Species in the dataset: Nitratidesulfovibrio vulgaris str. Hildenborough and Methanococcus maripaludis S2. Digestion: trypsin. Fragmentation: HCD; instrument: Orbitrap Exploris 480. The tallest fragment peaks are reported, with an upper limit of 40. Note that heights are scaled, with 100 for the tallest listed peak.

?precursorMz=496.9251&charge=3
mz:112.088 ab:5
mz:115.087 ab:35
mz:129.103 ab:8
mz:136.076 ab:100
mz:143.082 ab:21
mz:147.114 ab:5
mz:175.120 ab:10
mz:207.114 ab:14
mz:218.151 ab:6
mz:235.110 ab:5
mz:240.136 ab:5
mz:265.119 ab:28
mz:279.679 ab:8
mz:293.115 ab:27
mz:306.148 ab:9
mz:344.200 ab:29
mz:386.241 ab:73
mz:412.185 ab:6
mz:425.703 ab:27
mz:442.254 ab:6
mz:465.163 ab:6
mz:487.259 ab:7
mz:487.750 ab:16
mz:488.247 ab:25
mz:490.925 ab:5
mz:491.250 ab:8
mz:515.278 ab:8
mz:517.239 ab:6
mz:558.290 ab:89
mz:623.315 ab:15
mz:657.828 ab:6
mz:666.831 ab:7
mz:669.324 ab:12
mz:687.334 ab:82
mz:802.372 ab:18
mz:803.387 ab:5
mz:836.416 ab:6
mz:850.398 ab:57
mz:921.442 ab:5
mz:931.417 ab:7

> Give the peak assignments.
ion	m/z
y1	175.12
y4++	279.68
y5++	344.20
y9++	515.28
y11++	623.32
b5	517.24
b8	802.37
b9	931.42
b12++	657.83
y3-NH3	442.25
precursor-H2O+++	490.93
precursor-NH3+++	491.25
imm(R-NH3)	112.09

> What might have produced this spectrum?
SRSEGLGDEVQRR (confidence 99%)
Another precursor seems to contribute: AAYEGDPAAK (2+, m/z 496.74): b2 143.08, y1 147.11, y2 218.15, b3 306.15, y4 386.24, y6 558.29, y7 687.33, y8 850.40